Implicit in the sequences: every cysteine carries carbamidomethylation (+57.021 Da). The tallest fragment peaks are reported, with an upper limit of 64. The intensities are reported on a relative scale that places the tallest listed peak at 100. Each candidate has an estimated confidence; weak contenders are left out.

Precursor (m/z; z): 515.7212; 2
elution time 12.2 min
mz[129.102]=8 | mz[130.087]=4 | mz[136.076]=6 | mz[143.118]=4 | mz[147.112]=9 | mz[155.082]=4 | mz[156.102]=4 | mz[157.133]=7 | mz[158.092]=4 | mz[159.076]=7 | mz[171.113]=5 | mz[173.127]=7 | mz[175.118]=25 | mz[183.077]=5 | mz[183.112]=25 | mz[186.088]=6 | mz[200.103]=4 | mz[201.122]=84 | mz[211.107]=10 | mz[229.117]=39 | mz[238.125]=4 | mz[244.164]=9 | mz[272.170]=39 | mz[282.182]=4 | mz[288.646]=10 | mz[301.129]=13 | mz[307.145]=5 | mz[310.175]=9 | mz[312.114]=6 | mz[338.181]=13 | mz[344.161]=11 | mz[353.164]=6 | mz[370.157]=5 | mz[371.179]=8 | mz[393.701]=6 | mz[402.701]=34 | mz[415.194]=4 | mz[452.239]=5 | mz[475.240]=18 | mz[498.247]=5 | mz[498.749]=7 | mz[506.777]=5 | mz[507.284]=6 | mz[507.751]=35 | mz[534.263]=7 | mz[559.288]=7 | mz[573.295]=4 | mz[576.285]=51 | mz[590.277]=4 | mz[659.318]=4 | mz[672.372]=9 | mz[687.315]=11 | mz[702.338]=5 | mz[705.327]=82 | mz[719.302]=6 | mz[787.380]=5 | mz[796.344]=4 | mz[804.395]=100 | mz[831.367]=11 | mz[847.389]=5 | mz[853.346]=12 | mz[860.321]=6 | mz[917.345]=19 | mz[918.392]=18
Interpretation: LGDQM(+15.99)YCK
Posterior probability: 90%
Alternatives: none
Calculated mass: 1029.4260 Da | Bond coverage: 4 of 7 | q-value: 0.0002 | From protein: DUF2013 domain-containing protein (CELE_F41G3.6, Q20287) | Residues: 251-258 | Species: Caenorhabditis elegans | Precursor neutral mass: 1029.428 Da
Assigned peaks:
147.112 y1
307.145 y2
860.321 y6
917.345 y7
171.113 b2
129.102 y1-H2O
130.087 y1-NH3
853.346 y7-CH4SO
143.118 a2
136.076 immonium Y

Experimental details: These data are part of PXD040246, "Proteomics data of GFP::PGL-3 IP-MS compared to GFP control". Organism: Caenorhabditis elegans. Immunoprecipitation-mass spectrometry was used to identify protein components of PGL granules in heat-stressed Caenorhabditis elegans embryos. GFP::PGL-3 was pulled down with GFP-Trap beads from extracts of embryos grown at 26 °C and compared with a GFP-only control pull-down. For digestion, trypsin was used. Instrument and fragmentation method: Orbitrap Exploris 480, HCD.